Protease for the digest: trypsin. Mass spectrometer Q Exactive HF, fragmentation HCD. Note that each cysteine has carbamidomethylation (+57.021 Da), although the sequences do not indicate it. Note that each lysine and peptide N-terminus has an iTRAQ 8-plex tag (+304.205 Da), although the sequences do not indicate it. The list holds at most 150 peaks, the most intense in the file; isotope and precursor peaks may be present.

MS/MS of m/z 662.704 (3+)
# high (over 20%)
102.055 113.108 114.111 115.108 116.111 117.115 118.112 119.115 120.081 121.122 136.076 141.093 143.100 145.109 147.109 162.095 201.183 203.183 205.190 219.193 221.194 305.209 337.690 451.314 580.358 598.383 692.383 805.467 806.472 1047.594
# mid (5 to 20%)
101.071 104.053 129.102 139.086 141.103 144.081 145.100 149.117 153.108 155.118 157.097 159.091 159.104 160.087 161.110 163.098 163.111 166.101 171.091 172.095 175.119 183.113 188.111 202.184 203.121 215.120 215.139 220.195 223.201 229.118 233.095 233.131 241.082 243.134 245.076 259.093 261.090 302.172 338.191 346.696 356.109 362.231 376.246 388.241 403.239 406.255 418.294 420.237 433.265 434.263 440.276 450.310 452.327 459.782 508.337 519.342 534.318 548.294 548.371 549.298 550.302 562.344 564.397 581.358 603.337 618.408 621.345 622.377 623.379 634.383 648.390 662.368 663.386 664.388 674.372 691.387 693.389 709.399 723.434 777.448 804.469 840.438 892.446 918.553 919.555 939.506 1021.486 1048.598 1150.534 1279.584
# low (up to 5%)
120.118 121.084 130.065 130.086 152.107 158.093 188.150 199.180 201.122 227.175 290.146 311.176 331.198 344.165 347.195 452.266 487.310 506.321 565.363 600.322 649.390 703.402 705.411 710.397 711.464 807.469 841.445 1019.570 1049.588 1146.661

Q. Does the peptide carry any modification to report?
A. No modifications to list.

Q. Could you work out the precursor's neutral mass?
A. Using (m/z − 1.00728) × 3, the mass is 1985.090 Da.

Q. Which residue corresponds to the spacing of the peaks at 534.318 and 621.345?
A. They sit 87.027 apart, and that matches serine (S) (residue mass 87.032).

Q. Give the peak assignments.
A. y1 (451.314), y2 (580.358), y3 (709.399), y4 (840.438), y5 (939.506), b1 (406.255), b2 (534.318), b3 (621.345), b4 (692.383), b5 (805.467), b6 (918.553), b7 (1047.594), b8 (1146.661), y2-H2O (562.344), y3-H2O (691.387), b3-H2O (603.337), b4-H2O (674.372), a2 (506.321), a4 (664.388), imm(Q) (101.071), imm(E) (102.055), imm(M) (104.053), intact tag (305.209), reporter ion (113.108), reporter ion (114.111), reporter ion (115.108), reporter ion (116.111), reporter ion (117.115), reporter ion (118.112), reporter ion (119.115), reporter ion (120.118), reporter ion (121.122), y2 isotope (581.358), b4 isotope (693.389), y3 isotope (710.397), b5 isotope (806.472), b5 2nd isotope (807.469), y4 isotope (841.445), b6 isotope (919.555), b7 isotope (1048.598)

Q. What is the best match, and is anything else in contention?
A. TQSALLEVMEEK
Conf.: 0.99
Alternative assignments: n/a

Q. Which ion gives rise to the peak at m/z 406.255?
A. The peak at m/z 406.255 comes from b1, that is, the first residue (T), charge 1+.

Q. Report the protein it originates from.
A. Magnesium chelatase (MAE_36700, B0JNR2), residues 112 to 123.

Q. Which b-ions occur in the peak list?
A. b1, b2, b3, b4, b5, b6, b7 and b8.

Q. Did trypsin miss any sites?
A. No missed cleavages.